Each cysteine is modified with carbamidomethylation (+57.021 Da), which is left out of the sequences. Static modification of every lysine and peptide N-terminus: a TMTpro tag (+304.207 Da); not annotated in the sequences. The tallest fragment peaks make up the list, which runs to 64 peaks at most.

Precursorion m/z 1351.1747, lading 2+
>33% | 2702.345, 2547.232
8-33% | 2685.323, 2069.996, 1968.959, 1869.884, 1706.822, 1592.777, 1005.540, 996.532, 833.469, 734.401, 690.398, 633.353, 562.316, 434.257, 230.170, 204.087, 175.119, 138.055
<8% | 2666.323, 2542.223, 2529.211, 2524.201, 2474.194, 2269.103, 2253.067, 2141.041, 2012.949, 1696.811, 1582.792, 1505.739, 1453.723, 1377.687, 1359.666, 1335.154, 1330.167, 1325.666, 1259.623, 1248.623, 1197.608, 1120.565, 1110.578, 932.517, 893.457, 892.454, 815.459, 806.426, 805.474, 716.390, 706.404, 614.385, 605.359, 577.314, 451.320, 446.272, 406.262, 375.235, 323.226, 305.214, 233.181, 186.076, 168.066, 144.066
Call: EQATVYNSQQQDLSDLMASLR
Reliability: 99%
Chemical formula: C107[13C]7H186N30[15N]2O41S; Monoisotopic mass: 2700.3349 Da; Precursor mass error: -0.0 ppm; Matched intensity: 40%; Bond coverage: 18 of 20; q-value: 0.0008; Source protein: Coiled-coil domain-containing protein 51 (CCDC51, A0A9F2R404); Protein's organism: Python bivittatus; Measured neutral mass: 2700.335 Da
Peak annotations: y1 175.119, y3 375.235, y4 446.272, y5 577.314, y6 690.398, y8 892.454, y9 1005.540, y10 1120.565, y11 1248.623, b1 434.257, b2 562.316, b3 633.353, b4 734.401, b5 833.469, b6 996.532, b7 1110.578, b8 1197.608, b9 1325.666, b10 1453.723, b12 1696.811, y12-NH3 1359.666, b4-H2O 716.390, b5-H2O 815.459, a1 406.262, a3 605.359, a4 706.404, a5 805.474, whole tag 305.214

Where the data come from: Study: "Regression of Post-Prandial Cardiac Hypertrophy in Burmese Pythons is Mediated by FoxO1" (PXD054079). Sampled organism(s): Python bivittatus. Digestion: trypsin. The instrument used was Q Exactive HF-X. Processing: isotope clusters collapsed and converted to charge 1; other peaks left as measured.